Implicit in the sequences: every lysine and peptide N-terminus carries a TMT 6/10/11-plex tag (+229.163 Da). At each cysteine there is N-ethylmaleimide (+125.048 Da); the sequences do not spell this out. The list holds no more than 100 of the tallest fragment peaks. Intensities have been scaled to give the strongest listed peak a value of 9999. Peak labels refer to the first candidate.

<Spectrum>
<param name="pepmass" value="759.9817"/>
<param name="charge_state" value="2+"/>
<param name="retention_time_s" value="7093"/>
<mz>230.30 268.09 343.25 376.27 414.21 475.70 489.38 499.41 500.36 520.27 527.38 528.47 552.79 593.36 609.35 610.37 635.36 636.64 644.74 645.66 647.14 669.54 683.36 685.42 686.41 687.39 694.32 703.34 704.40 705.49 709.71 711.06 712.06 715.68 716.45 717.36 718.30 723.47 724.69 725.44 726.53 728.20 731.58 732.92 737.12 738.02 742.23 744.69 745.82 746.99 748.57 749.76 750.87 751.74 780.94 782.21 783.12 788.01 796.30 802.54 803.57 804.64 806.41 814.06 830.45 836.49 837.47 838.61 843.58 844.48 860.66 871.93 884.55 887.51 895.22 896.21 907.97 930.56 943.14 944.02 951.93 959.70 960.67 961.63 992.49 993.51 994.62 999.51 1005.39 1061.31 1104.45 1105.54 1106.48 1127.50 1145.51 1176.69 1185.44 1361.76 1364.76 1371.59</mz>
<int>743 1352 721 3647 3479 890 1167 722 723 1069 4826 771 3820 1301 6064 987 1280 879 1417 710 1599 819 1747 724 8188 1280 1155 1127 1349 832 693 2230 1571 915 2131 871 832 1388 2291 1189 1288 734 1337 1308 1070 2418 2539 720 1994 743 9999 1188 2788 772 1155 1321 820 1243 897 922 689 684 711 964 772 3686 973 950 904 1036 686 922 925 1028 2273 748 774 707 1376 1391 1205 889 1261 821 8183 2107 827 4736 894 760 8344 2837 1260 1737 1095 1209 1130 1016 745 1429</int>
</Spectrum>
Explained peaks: [(376.27, "y1+ +K"), (635.36, "y4+ +GAM"), (782.21, "y5+ +F"), (992.49, "y7+ +PL"), (1176.69, "y9+ +AL"), (343.25, "b1+ +L"), (414.21, "b2+ +A"), (527.38, "b3+ +L"), (884.55, "b6+ +PLF"), (499.41, "a3+"), (750.87, "p-H2O++"), (528.47, "b3+ M+1"), (783.12, "y5+ M+1"), (993.51, "y7+ M+1")]
First choice: LALPLFGAMK
Confidence: 99%
Modifications: only the fixed ones | Molecular formula: C67[13C]8H125N13[15N]2O15S | Precursor error: +5.2 ppm | Intensity explained: 19% | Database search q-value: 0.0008 | From protein: Solute carrier family 4 (anion exchanger), member 1, adaptor protein (Slc4a1ap, E9PX68) | Organism: Mus musculus | Residues whose order the peaks leave open: P4-L5, G7-M9

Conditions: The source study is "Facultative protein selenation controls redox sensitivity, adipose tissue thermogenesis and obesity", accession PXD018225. The sample is from Mus musculus. Digested with trypsin. For these measurements the instrument was LTQ Orbitrap Velos and fragmentation was done by CID. Low-resolution MS/MS; allow 0.5 m/z on fragment masses.